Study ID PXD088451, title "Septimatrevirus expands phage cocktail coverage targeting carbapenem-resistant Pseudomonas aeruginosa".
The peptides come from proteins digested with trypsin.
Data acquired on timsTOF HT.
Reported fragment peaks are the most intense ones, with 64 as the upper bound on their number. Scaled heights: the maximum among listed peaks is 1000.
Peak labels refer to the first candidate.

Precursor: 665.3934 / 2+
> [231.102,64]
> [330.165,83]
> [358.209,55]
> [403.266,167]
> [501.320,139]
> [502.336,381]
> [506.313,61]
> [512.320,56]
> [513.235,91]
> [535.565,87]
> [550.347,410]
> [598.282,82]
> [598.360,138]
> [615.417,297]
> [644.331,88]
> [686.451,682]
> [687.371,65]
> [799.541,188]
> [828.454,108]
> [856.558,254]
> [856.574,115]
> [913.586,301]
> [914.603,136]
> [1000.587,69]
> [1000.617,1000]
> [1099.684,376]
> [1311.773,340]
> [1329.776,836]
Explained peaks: 231.102 is b2, 330.165 is b3, 403.266 is y3, 502.336 is y4, 513.235 is b6-H2O, 550.347 is y11(2+), 615.417 is y5, 644.331 is b7, 686.451 is y6, 799.541 is y7, 828.454 is b9, 856.558 is y8, 913.586 is y9, 1000.617 is y10, 1099.684 is y11, 1329.776 is precursor
Call: TEVSGGLAIVK(cam)AK
ID confidence: likely, 65%
Next best: TEVSGGLAIVKAK(cam) [unlikely, 5%]; none of these [unlikely, 30%]
Same sequence; the site is what is uncertain.